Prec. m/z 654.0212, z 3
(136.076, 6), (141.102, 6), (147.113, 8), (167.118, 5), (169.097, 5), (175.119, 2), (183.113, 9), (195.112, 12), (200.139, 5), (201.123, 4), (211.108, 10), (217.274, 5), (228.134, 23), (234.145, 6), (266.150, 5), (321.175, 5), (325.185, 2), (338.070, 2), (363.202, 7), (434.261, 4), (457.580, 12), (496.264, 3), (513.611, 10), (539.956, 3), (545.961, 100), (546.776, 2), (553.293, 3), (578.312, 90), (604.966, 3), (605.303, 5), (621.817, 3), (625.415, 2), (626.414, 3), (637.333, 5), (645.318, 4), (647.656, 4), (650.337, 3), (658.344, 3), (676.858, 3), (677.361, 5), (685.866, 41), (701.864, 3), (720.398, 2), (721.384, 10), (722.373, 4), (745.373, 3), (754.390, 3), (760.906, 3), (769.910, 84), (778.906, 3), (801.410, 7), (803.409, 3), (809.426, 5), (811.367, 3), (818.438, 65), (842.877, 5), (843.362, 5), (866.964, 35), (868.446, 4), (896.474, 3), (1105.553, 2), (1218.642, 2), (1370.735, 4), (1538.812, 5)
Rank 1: LNPPPAPPARSPTTELSSK [0.99]
Mods: none
Elemental formula: C86H142N24O28
Mass error: -0.4 ppm
Bond coverage: 11 of 18
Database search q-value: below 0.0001
Labelled peaks: internal PA-CO = 141.102, y1 = 147.113, internal PP-CO = 167.118, internal PA = 169.097, internal LS-H2O = 183.113, internal PP = 195.112, a2 = 200.139, internal LS = 201.123, b2-NH3 = 211.108, b2 = 228.134, y2 = 234.145, internal PPA = 266.150, y3 = 321.175, b3 = 325.185, internal PPPA = 363.202, y4 = 434.261, y16^3+ = 545.961, y10^2+ = 553.293, y17^3+ = 578.312, y12^2+ = 637.333, y13-H2O^2+ = 676.858, y13-H2O^2+ isotope = 677.361, y13^2+ = 685.866, y14^2+ = 721.384, y15-H2O^2+ = 760.906, y15^2+ = 769.910, y16-H2O^2+ = 809.426, y16^2+ = 818.438, y17^2+ = 866.964, y13 = 1370.735, y15 = 1538.812

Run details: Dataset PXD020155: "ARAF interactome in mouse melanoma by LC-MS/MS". The sample was sourced from Mus musculus. Recorded for this sample: strain: NRAS-mutated mouse melanoma cells; material: cultured melanoma cells; medium: HAM F-12 with 10% fetal bovine serum; extract: anti-ARAF immunoprecipitation, on-bead tryptic digest. Proteolysis was carried out with trypsin. Peptides were fragmented with HCD and the spectra were recorded on Q Exactive HF-X.